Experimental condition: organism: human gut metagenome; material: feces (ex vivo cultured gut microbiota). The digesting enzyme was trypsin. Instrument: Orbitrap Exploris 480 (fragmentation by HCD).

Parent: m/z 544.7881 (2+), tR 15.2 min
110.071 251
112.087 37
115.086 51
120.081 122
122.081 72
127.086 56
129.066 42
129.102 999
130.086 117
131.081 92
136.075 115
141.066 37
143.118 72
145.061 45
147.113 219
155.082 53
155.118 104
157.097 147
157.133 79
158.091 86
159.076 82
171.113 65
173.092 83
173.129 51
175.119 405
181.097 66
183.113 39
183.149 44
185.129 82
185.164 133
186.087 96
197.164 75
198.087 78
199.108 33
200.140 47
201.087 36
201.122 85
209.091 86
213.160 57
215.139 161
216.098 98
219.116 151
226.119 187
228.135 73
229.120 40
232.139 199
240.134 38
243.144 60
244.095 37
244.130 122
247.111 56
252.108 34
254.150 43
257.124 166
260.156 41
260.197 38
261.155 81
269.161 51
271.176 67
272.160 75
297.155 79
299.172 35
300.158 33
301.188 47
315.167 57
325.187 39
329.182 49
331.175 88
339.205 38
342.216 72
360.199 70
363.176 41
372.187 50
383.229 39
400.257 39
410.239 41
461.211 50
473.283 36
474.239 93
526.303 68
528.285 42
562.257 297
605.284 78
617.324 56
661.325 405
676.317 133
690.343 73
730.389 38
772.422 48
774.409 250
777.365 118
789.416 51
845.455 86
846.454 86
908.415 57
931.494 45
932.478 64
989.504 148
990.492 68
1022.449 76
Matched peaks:
175.12,y1
232.14,y2
461.21,y4
562.26,y5
661.33,y6
774.41,y7
845.46,y8
932.48,y9
989.50,y10
157.10,b2
244.13,b3
315.17,b4
158.09,y1-NH3
226.12,b3-H2O
297.16,b4-H2O
410.24,b5-H2O
129.10,a2
198.09,int(GSA-H2O)
216.10,int(GSA)
254.15,int(SAL-H2O)
272.16,int(SAL)
329.18,int(GSAL)
112.09,R-NH3 immonium
846.45,y8 iso1
Candidate peptides:
1. VGSALVTNDGR | near certain
Calculated mass: 1087.5622 Da; Bonds covered: 9 of 10; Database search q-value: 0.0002; Measured neutral mass: 1087.562 Da; Residues the ladder does not order: N8-D9